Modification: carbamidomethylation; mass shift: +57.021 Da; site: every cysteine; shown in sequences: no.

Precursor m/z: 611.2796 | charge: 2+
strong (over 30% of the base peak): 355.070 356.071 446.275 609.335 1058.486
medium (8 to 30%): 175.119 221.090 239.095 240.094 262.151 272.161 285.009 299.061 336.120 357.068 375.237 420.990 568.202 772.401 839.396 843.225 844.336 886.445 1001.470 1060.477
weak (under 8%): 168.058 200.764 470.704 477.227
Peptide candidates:
1. YGDNYYALSR [firm, 99%]
Mods: none
Molecular formula: C55H76N14O18
Precursor mass error: -1.3 ppm
Backbone bonds with an ion: 9 of 9
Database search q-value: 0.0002
Observed mass: 1220.545 Da
Stretches of unproven order: none
Fragment matches:
- y1, 175.12
- y2, 262.15
- y3, 375.24
- y4, 446.28
- y5, 609.34
- y6, 772.40
- y7, 886.45
- y8, 1001.47
- y9, 1058.49
- b2, 221.09
- b3, 336.12
- int(ALS), 272.16

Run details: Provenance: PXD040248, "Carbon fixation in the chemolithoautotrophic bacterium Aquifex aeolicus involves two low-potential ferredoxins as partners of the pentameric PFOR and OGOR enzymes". The sample material stems from Aquifex aeolicus. Recorded for this sample: strain: VF5; material: cells; medium: SME mineral medium with H2/CO2 and thiosulfate; time: late exponential phase; extract: soluble fraction. Proteolysis was carried out with trypsin. Instrument and fragmentation method: Q Exactive, HCD.